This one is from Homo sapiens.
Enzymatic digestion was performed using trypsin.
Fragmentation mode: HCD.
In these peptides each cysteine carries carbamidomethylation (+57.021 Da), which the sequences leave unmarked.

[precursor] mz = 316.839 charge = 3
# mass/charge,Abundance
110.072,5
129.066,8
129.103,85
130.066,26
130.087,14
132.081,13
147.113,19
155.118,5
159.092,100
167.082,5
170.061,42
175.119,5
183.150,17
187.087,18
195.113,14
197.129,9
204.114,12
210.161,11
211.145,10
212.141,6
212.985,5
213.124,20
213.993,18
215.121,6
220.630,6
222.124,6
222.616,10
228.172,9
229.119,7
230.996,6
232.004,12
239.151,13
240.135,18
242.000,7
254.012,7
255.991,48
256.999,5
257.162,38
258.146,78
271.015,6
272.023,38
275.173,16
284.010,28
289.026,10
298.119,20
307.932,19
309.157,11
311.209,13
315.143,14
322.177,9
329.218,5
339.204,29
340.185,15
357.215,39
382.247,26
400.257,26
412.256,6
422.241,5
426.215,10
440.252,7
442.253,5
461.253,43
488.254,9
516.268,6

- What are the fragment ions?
  y_1	147.113
y_2	275.173
y_3	461.253
b_2	228.172
b_3	357.215
b_4	488.254
y_1-H2O	129.103
y_1-NH3	130.087
y_2-H2O	257.162
y_2-NH3	258.146
y_3-NH3²⁺	222.616
b_2-H2O	210.161
b_2-NH3	211.145
b_3-H2O	339.204
b_3-NH3	340.185
a_3	329.218
Imm-W	159.092

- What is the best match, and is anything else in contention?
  {"KVEMWQK": "99%"}

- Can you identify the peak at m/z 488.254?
  m/z 488.254: b_4, the first 4 residues (KVEM), charge 1+.

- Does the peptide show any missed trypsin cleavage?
  The missed-cleavage count is 1, with no cut after K1.